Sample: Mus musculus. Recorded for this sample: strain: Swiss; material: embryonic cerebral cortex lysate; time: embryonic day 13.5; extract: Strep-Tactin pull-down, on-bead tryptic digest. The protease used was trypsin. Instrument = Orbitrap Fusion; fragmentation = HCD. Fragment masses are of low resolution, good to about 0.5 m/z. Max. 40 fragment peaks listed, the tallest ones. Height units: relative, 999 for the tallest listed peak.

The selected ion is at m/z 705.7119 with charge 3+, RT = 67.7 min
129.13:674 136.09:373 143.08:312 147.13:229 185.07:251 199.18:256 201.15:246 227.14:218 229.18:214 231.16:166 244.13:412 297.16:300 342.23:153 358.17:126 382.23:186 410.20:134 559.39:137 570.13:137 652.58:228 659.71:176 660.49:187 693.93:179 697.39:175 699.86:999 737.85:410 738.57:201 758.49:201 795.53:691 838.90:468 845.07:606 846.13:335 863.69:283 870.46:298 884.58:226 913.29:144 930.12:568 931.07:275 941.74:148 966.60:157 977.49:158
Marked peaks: 147.13 (y_1); 244.13 (y_2); 358.17 (y_3); 660.49 (y_6); 737.85 (y_13++); 795.53 (y_14++); 845.07 (y_15++); 930.12 (y_17++); 227.14 (y_2-NH3); 297.16 (b_3-NH3); 410.20 (b_4-NH3); 870.46 (b_16-H2O++); 229.18 (a_2); 129.13 (y_1-H2O or b_2++); 699.86 (precursor-H2O+++)
Ranking:
1. QQGLVDGLFLLRDSQSNPK [very high, 99%]
Mods: none; Molecular formula: C92H151N27O30; Bond coverage: 8 of 18; Organism: Mus musculus; Neutral mass: 2114.114 Da; Residues whose order the peaks leave open: G3-L4, G7-D13, S14-S16